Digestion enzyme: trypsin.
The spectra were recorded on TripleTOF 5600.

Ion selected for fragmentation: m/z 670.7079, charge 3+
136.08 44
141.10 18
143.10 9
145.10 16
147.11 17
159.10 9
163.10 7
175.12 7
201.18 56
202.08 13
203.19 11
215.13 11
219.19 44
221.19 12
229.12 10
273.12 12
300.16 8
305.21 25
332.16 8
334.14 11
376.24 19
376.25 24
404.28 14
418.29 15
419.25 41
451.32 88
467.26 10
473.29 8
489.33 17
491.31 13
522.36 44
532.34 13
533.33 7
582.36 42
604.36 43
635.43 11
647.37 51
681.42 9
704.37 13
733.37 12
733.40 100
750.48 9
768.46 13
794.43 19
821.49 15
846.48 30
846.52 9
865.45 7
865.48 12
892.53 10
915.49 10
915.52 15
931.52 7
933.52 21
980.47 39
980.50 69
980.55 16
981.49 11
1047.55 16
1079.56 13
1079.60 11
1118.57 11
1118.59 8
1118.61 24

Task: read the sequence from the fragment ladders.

With a charge of 3+, the precursor at m/z 670.7079 amounts to 2009.102 Da as a neutral molecule.

Series: y; read from: C-terminus; start: water plus a proton (19.018):
y1 451.32: +432.30 = K(+304.21)
y2 522.36: +71.04 = A
y3 635.43: +113.07 = L/I
y(n) 821.49: +186.06 = possibly W, or A + D, or E + G (order not shown)
y(n) 892.53: +71.04 = A
Last y ion to whole peptide (MH+): 1117.58 = a gap (residues unknown)

b ladder from the N-terminus, baseline proton = 1.007:
b1 376.25: +375.24 = A with the terminal +304.21
b2 489.33: +113.08 = L/I
b3 604.36: +115.03 = D
b4 733.40: +129.04 = E
b5 846.48: +113.08 = L/I
b6 933.52: +87.04 = S
b7 1047.55: +114.03 = N
b8 1118.59: +71.04 = A

Together the steps give (+304.21)-ALDELSNAA(186.06 Da)LAK(+304.21), with each open stretch written as its mass. I and L are not distinguished.

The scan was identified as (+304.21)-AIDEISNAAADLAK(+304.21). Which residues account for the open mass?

AD weighs 186.064, for the gap of 186.06.
The peptide's calculated mass is 2009.125 Da.

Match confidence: 0.90
Annotated peaks: cleaved tag (305.21), b1 (376.25), y1 (451.32), y7-18^2 (473.29), b2 (489.33), y2 (522.36), b3 (604.36), y3 (635.43), b4 (733.40), y4 (750.48), y5 (821.49), b5 (846.48), y6 (892.53), b6-18 (915.52), b6 (933.52), b7 (1047.55), b8 (1118.59)